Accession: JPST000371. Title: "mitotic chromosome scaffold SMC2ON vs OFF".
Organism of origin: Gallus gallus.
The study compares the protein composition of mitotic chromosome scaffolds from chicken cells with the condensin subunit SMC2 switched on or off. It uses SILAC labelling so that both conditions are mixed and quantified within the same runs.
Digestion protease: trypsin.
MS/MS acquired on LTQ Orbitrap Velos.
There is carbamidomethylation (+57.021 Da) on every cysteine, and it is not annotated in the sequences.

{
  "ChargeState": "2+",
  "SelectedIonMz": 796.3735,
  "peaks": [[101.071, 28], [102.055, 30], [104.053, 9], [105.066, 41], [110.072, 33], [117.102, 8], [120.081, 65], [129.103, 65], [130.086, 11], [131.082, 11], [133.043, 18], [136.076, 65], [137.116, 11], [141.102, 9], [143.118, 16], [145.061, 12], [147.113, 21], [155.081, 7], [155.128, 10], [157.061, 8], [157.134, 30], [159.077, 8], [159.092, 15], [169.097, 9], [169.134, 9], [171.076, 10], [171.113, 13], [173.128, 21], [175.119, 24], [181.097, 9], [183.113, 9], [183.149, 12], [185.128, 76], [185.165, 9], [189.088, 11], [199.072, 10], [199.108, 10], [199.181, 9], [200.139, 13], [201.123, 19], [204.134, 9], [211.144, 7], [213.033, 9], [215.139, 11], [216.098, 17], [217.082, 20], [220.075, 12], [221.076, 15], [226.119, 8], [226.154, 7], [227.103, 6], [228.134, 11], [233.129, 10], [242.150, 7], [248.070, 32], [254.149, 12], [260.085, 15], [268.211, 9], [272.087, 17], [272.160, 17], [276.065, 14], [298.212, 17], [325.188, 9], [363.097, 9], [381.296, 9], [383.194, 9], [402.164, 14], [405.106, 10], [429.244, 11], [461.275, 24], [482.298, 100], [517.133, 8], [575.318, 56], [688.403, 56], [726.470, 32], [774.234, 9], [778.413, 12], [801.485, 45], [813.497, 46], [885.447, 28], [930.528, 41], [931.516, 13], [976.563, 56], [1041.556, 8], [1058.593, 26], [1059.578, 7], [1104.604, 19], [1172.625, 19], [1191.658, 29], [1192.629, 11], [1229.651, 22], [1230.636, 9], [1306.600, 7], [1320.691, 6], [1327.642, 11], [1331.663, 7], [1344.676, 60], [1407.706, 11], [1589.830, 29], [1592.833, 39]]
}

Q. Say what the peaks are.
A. y1+ = 185.128 | y2+ = 298.212 | y3+ = 461.275 | y4+ = 575.318 | y5+ = 688.403 | y6+ = 801.485 | y7+ = 930.528 | y8+ = 1058.593 | y9+ = 1172.625 | y10+ = 1229.651 | y11+ = 1344.676 | b2+ = 248.070 | b3+ = 363.097 | y8-NH3+ = 1041.556 | y11-NH3+ = 1327.642 | b5-NH3+ = 517.133 | b7-NH3+ = 774.234 | a2+ = 220.075 | imm Q = 101.071 | imm E = 102.055 | imm C(cam) = 133.043 | imm Y = 136.076

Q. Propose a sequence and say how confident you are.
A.
1. SCDGNQELLNYLR(+10) (0.99)

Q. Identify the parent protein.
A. Tyrosine-protein kinase BAZ1B (BAZ1B, A0A8V1AMK9), residues 1043 to 1055.

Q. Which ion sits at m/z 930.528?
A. The signal at m/z 930.528 is annotated y7+: the last 7 residues (ELLNYLR), charge 1+.

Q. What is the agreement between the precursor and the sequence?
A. Theoretical m/z = 796.3741, thus error = -0.7 ppm.